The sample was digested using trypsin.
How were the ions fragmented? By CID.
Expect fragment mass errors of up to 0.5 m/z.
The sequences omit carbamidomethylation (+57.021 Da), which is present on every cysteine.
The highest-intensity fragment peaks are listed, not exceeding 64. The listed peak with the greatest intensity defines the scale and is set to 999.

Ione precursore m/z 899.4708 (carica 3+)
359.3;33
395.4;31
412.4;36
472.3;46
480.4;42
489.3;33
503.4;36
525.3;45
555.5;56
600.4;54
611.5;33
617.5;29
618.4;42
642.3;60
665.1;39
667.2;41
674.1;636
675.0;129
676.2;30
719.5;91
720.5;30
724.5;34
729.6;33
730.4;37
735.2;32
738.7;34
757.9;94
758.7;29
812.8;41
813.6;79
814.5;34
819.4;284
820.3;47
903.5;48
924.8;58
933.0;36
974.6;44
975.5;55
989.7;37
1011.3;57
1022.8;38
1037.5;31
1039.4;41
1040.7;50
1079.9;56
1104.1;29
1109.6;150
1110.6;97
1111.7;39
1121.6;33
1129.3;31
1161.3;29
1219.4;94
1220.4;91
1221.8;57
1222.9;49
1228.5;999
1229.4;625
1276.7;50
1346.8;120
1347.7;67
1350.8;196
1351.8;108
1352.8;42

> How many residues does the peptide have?
It has 24 residues.

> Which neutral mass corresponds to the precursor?
Result 2695.391 Da; calc: (m/z − 1.00728) × 3.

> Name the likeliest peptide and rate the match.
IQPTVDRINALEPQM[Oxidation]AALTDDQLK
Probability: 99%
Other contenders: -

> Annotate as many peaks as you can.
- 503.4: y4
- 600.4: y5-H2O
- 618.4: y5
- 674.1: y12(2+)
- 719.5: y6
- 720.5: y6 isotope
- 724.5: b13(2+)
- 819.4: y22(3+)
- 903.5: y8
- 974.6: y9
- 989.7: b18(2+)
- 1121.6: y10
- 1129.3: y20(2+)
- 1219.4: b22(2+) or y22-H2O(2+)
- 1221.8: b11
- 1222.9: b11 isotope
- 1228.5: y22(2+)
- 1346.8: y12
- 1347.7: y12 isotope
- 1350.8: b12
- 1351.8: b12 isotope

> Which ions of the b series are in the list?
b11, b12, b13 and b18.

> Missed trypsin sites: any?
1 found, after R7.

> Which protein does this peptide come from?
Protein translocase subunit SecA (secA, Q6MR29, Bdellovibrio bacteriovorus), residues 21 to 44.